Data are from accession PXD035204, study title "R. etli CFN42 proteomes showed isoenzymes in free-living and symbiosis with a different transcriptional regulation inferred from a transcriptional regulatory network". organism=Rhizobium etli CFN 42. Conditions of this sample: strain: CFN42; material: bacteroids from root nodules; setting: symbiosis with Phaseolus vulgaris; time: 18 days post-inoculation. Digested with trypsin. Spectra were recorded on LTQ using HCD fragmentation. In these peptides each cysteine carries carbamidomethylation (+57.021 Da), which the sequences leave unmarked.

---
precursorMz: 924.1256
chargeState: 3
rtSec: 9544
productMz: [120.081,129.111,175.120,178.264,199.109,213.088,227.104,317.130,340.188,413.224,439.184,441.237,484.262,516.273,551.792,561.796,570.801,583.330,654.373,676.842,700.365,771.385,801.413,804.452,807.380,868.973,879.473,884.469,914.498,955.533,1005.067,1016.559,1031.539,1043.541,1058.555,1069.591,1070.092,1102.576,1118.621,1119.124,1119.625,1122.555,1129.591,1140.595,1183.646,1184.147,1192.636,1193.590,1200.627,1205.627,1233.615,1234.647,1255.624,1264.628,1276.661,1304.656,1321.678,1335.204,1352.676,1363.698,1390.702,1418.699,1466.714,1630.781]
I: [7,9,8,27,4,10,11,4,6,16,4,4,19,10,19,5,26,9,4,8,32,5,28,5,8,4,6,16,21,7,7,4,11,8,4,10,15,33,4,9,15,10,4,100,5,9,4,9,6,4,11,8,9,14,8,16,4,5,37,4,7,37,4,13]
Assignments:
- imm(F), 120.081
- y1, 175.120
- internal-TP, 199.109
- internal-PD, 213.088
- internal-PE, 227.104
- internal-MAN, 317.130
- internal-PEI, 340.188
- internal-PDPE, 439.184
- internal-PEIT, 441.237
- b9++, 516.273
- b10++, 551.792
- y10-H2O++, 561.796
- y10++, 570.801
- y12++, 676.842
- y6, 700.365
- b7, 771.385
- y7, 801.413
- b15-NH3++, 807.380
- b8, 884.469
- y8, 914.498
- b9, 1031.539
- y9, 1043.541
- b10, 1102.576
- y10, 1140.595
- a11, 1205.627
- b11, 1233.615
- y11, 1255.624
- y23++, 1276.661
- b12, 1304.656
- y12, 1352.676
- a13, 1390.702
- b13, 1418.699
- y13, 1466.714
- b15, 1630.781
Leading candidate: SMADRPIIFAMANPDPEITPEEVAR (confidence 99%)
Molecular formula: C120H192N32O39S2 | Precursor mass error: +3.0 ppm | Explained intensity: 68% | Residues the ladder does not order: S1-M2, A3-I7, P20-A24